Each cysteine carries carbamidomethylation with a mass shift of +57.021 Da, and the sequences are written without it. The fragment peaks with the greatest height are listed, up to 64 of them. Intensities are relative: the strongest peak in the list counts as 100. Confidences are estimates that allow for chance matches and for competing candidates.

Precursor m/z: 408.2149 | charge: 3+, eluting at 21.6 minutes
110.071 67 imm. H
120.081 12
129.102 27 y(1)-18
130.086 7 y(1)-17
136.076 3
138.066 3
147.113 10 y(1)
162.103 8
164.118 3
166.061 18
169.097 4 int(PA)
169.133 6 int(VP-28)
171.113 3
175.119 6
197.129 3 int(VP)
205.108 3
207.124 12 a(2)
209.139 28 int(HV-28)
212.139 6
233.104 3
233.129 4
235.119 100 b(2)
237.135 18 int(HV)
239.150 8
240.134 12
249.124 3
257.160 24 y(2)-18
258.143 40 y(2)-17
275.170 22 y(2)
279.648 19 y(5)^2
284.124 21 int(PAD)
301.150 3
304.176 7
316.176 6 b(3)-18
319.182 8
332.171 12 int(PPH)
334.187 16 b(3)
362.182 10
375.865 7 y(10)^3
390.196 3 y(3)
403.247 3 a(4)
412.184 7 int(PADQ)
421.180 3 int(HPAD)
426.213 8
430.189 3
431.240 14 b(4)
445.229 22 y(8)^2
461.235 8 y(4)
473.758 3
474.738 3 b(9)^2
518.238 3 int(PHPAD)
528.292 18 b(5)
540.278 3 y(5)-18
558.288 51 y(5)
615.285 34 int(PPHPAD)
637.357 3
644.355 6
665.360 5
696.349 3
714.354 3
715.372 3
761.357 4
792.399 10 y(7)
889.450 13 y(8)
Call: PHVPPHPADQK
Estimated probability: 0.99
Could also be: none
Elemental formula: C55H83N17O15; Calculated monoisotopic mass: 1221.6255 Da; Precursor error: -2.1 ppm; Source protein: 1-phosphatidylinositol 3-phosphate 5-kinase (PIKFYVE, Q9Y2I7); Observed mass: 1221.623 Da

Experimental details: The sample under study is from Homo sapiens. The experiment used HCD for fragmentation.